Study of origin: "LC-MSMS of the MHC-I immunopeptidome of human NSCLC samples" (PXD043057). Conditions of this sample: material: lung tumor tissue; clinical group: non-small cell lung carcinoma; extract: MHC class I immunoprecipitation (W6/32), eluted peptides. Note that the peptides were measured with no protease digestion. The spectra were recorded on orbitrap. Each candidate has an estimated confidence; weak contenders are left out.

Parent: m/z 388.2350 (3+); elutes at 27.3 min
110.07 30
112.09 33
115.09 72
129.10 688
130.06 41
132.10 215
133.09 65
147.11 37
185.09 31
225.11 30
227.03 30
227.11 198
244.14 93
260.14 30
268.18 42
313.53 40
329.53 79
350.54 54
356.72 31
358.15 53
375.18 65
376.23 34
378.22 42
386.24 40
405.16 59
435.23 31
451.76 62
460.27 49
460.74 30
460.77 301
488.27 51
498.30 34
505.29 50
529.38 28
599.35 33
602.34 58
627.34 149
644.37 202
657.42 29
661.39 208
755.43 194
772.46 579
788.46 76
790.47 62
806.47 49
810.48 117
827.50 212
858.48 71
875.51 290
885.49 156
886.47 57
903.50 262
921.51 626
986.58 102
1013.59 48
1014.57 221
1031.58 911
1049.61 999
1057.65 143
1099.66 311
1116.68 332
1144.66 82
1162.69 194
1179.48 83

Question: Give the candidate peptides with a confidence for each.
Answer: SRMIRKMKL (confidence 99%)

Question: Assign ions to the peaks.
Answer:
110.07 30 none
112.09 33 R-NH3 immonium
115.09 72 none
129.10 688 none
130.06 41 none
132.10 215 y1
133.09 65 none
147.11 37 none
185.09 31 none
225.11 30 none
227.03 30 none
227.11 198 b2-NH3
244.14 93 b2
260.14 30 none
268.18 42 none
313.53 40 none
329.53 79 none
350.54 54 none
356.72 31 none
358.15 53 b3-NH3
375.18 65 b3
376.23 34 none
378.22 42 b6-NH3(2+)
386.24 40 none
405.16 59 none
435.23 31 none
451.76 62 none
460.27 49 a4
460.74 30 none
460.77 301 none
488.27 51 b4
498.30 34 none
505.29 50 none
529.38 28 none
599.35 33 none
602.34 58 none
627.34 149 b5-NH3
644.37 202 b5
657.42 29 none
661.39 208 none
755.43 194 b6-NH3
772.46 579 b6
788.46 76 none
790.47 62 none
806.47 49 none
810.48 117 none
827.50 212 none
858.48 71 none
875.51 290 a7
885.49 156 b7-H2O
886.47 57 b7-NH3
903.50 262 b7
921.51 626 none
986.58 102 none
1013.59 48 b8-H2O
1014.57 221 b8-NH3
1031.58 911 none
1049.61 999 none
1057.65 143 none
1099.66 311 none
1116.68 332 none
1144.66 82 none
1162.69 194 p
1179.48 83 none